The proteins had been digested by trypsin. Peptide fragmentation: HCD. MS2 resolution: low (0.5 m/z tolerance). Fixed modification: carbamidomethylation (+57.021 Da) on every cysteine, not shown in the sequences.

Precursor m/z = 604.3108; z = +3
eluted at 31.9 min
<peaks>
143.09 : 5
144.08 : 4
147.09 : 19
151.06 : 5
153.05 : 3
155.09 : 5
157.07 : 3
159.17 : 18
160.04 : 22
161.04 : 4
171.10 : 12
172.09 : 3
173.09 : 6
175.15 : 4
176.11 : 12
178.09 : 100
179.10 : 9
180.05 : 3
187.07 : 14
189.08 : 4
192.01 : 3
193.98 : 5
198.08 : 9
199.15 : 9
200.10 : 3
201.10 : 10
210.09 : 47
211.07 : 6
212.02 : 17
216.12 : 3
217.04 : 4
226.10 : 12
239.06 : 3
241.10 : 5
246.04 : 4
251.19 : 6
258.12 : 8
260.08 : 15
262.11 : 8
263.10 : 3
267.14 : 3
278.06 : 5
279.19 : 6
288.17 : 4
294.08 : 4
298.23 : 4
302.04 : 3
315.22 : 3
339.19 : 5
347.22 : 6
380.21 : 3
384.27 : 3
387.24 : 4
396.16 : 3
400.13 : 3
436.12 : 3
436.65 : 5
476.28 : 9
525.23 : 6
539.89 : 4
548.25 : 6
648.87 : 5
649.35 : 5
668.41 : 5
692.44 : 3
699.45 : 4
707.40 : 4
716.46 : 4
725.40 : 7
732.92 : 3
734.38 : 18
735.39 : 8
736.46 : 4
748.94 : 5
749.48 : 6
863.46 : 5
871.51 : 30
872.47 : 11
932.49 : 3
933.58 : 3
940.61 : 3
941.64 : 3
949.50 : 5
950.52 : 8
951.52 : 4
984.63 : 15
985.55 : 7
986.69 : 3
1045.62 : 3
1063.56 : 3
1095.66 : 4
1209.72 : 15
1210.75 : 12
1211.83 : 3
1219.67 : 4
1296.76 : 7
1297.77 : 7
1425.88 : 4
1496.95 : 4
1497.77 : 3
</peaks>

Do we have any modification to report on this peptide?
No, none to report.

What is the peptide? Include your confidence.
KSVAESPQLHEEESLK [99%]

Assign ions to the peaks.
147.09 -> y1 +K | 260.08 -> y2 +L | 347.22 -> y3 +S | 476.28 -> y4 +E | 734.38 -> y6 +EE | 871.51 -> y7 +H | 984.63 -> y8 +L | 1209.72 -> y10 +PQ | 1296.76 -> y11 +S | 648.87 -> y11(2+) | 748.94 -> y13(2+) +AE | 216.12 -> b2 +KS | 315.22 -> b3 +V | 258.12 -> b5(2+) +AE | 699.45 -> b7 +SP | 940.61 -> b9 +QL | 668.41 -> b12(2+) +HEE | 732.92 -> b13(2+) +E | 716.46 -> y6-18 | 198.08 -> b2-18 | 199.15 -> b2-17 | 298.23 -> b3-17 | 735.39 -> y6 isotope | 872.47 -> y7 isotope | 985.55 -> y8 isotope | 1210.75 -> y10 isotope | 1297.77 -> y11 isotope

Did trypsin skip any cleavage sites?
Yes: after K1 (1 in all).

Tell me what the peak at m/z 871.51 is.
The peak at m/z 871.51 is y7: the last 7 residues (HEEESLK), charge 1+.